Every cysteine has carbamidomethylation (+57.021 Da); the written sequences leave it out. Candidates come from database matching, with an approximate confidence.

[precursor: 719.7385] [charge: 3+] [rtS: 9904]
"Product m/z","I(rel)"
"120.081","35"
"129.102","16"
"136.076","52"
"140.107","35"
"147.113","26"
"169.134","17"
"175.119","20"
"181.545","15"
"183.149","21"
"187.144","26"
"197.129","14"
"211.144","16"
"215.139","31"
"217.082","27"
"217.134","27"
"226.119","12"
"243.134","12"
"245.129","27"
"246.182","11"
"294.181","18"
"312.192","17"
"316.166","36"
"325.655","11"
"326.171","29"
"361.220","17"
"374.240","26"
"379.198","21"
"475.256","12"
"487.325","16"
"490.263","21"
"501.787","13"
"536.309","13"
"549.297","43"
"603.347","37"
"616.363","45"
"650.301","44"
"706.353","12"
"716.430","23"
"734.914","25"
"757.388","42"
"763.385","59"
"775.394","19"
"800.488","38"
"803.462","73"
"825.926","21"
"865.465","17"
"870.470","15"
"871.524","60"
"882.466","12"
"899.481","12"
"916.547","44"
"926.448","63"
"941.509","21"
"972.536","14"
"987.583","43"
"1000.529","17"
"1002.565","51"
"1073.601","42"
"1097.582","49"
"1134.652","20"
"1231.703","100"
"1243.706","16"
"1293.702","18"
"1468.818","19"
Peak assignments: {"147.11": "y1", "246.18": "y2", "374.24": "y4", "487.33": "y5", "616.36": "y6", "800.49": "y7", "871.52": "y8", "1002.57": "y9", "501.79": "y9^2+", "1073.60": "y10", "1243.71": "y12", "1468.82": "y14", "734.91": "y14^2+", "215.14": "b2", "312.19": "b3", "129.10": "y1-H2O", "197.13": "b2-H2O", "294.18": "b3-H2O", "187.14": "a2", "475.26": "int. PITY", "136.08": "Y immonium"}
Top candidate: LTPITYPQGLAMAK(prop)EIGAVK
Confidence in the match: 90%
Other possibilities: none found
Formula: C99H165N23O28S
Theoretical neutral mass: 2156.1915 Da
Error: +1.0 ppm
Matched intensity: 32%
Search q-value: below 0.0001
Source protein: Ras-related C3 botulinum toxin substrate 1 (RAC1, P63000)
Neutral mass: 2156.194 Da
Order not fixed by the main ion series: L1-T2, I4-Y6, P7-Q8, G9-L10, G17-A18

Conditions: The study's record names Escherichia coli and Homo sapiens. Sample conditions: strain: A549; material: cells; treatment: no fixation; dose: 1 mM labeling reagent; time: 30 min labeling; medium: Ham's F-12K with 10% FBS. The protease used was trypsin. The instrument was Orbitrap Eclipse, and the fragmentation method was HCD.